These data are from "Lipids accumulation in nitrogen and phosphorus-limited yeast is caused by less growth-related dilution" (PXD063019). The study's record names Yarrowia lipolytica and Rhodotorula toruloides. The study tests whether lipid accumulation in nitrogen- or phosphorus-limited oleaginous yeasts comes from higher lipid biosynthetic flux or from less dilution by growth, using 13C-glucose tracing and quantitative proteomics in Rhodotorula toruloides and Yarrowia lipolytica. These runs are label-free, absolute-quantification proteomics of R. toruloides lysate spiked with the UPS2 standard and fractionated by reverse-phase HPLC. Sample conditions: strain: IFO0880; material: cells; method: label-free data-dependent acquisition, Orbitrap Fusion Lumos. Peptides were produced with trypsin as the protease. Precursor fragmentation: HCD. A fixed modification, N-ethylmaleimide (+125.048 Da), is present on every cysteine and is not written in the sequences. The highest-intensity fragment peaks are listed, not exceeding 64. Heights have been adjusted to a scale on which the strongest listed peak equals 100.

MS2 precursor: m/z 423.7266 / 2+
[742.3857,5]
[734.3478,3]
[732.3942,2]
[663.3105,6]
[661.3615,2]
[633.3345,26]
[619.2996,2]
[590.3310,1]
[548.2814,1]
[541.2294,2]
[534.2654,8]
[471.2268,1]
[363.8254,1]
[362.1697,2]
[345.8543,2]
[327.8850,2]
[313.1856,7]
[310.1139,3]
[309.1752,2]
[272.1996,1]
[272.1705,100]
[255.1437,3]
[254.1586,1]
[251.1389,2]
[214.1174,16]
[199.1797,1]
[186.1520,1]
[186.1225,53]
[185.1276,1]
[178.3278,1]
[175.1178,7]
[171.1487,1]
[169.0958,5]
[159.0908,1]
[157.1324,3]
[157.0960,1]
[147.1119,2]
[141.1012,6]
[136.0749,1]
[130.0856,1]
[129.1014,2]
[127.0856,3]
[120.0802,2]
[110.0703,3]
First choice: NVVFDPR (0.98)
PTMs: none; Chemical formula: C38H59N11O11; Monoisotopic mass: 845.4396 Da; Precursor mass error: -1.1 ppm; Intensity explained: 76%; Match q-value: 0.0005; Observed mass: 845.439 Da
Ions assigned:
120.0802,F immonium
175.1178,y1
186.1225,a2
214.1174,b2
254.1586,y2-H2O
255.1437,y2-NH3
272.1705,y2
313.1856,b3
362.1697,int. VFD
534.2654,y4
633.3345,y5
732.3942,y6